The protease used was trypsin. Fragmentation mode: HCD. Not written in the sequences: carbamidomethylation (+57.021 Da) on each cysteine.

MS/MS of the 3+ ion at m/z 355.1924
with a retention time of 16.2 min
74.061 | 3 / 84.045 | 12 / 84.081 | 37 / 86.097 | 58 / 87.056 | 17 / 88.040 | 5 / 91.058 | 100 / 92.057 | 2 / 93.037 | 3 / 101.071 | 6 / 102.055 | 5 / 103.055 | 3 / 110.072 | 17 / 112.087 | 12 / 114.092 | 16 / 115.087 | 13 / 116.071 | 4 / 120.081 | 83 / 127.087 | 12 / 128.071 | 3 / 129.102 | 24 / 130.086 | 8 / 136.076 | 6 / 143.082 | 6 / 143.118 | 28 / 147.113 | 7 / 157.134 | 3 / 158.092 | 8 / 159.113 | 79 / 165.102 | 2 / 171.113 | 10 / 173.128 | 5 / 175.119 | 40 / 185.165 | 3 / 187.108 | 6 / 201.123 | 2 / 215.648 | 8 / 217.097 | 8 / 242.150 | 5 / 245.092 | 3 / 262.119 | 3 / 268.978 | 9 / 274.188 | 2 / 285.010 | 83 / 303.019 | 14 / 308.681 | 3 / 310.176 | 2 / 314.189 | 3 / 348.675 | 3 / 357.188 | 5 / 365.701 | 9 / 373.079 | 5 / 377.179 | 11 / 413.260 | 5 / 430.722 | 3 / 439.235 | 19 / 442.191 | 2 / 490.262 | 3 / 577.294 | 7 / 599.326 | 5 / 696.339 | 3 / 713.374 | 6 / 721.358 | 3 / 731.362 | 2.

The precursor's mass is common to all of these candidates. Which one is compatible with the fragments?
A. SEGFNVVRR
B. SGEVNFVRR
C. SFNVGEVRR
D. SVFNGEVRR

Answer: D
How many b and y ions match? 2 for A, 2 for B, 3 for C and 6 for D.

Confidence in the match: confident
Fragment assignments: 84.045 [immonium E-H2O] | 87.056 [immonium N] | 102.055 [immonium E] | 112.087 [immonium R-NH3] | 120.081 [immonium F] | 158.092 [y1-NH3] | 159.113 [a2] | 175.119 [y1] | 187.108 [b2] | 215.648 [y3++] | 308.681 [y5++] | 357.188 [y6-NH3++] | 365.701 [y6++] | 413.260 [y3-NH3] | 430.722 [y7-NH3++] | 439.235 [y7++] | 599.326 [y5-NH3] | 713.374 [y6-NH3]